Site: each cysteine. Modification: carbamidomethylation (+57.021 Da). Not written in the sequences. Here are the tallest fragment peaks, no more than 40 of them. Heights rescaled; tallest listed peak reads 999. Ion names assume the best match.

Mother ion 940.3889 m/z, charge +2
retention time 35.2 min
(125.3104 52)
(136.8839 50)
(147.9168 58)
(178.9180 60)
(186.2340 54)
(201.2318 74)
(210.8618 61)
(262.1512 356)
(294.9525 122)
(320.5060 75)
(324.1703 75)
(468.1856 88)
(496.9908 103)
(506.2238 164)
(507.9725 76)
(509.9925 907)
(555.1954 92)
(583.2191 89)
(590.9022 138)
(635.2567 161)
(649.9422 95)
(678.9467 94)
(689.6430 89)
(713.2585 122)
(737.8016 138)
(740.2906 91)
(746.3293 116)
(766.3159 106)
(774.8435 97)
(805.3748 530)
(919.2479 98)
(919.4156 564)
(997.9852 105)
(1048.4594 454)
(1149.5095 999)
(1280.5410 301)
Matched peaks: y2 +SR at 262.1512, y4 +DE at 506.2238, y5 +E at 635.2567, y7 +GL at 805.3748, y8 +N at 919.4156, y9 +E at 1048.4594, y10 +T at 1149.5095, y11 +M at 1280.5410, y13²⁺ +PN at 746.3293, y14²⁺ +G at 774.8435, y13-NH3²⁺ at 737.8016, y14-NH3²⁺ at 766.3159, b7-H2O at 713.2585
Best hit: ESDGPNMTENGLEDESR [firm, 99%]
Chemical formula: C72H114N22O35S; Theoretical neutral mass: 1878.7538 Da; Precursor mass error: +5.0 ppm; Intensity explained: 60%; From protein: RNA-binding protein FXR2 (FXR2, P51116); Residues: 565-581; Species: Homo sapiens; Order taken from the database: E1-D3, P5-N6, G11-L12, D14-E15, S16-R17

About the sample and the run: The sample was prepared from Homo sapiens. These are HCD spectra.